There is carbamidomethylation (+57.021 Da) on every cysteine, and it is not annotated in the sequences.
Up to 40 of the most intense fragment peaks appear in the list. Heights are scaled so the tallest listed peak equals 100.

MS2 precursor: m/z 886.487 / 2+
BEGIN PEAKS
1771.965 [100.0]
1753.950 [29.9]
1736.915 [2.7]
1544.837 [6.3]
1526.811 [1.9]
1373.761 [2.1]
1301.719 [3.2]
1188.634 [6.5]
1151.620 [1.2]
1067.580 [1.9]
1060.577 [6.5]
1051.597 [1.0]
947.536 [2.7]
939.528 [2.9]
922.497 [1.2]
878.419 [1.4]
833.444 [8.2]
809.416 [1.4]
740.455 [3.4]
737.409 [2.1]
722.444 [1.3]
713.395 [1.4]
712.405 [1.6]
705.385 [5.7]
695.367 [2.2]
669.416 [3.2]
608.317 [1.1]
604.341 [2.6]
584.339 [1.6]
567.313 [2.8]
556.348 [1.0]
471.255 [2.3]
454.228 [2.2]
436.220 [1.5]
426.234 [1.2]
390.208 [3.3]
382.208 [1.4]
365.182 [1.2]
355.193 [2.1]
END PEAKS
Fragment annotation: 390.208: y3 +TNR; 604.341: y4 +K(+86.04); 705.385: y5 +T; 833.444: y6 +Q; 1060.577: y8 +NL; 1188.634: y9 +Q; 1301.719: y10 +L; 737.409: y12^2+ +TA; 1544.837: y13 +A; 471.255: b5; 584.339: b6 +L; 712.405: b7 +Q; 939.528: b9 +NL; 1067.580: b10 +Q; 1526.811: y13-H2O; 382.208: b4-H2O; 454.228: b5-NH3; 567.313: b6-NH3; 695.367: b7-NH3; 809.416: b8-NH3; 922.497: b9-NH3; 1151.620: b11-NH3; 556.348: a6; 1771.965: parent
Proposed peptide: QVATALQNLQTK(+86.04)TNR
Match confidence: strong
Formula: C74H130N24O26
Bond coverage: 9 of 14
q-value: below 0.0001
Source protein: Vinculin (Vcl, Q64727)
Organism: Mus musculus
Observed mass: 1770.959 Da
Residues the ladder does not order: Q1-V2, T4-A5, N8-L9, T13-R15

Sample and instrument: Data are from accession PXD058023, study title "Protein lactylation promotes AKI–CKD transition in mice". Organism(s): Mus musculus. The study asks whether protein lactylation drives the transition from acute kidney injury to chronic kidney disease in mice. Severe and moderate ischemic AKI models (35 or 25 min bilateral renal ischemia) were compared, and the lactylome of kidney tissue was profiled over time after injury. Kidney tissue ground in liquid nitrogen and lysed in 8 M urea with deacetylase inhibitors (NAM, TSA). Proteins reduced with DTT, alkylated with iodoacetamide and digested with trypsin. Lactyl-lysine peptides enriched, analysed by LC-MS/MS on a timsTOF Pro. Experimental condition: material: kidney. The protein sample was treated with trypsin for digestion. Mass spectrometer: timsTOF Pro. Where isotope peaks gave a fragment's charge, it was converted to its singly charged m/z.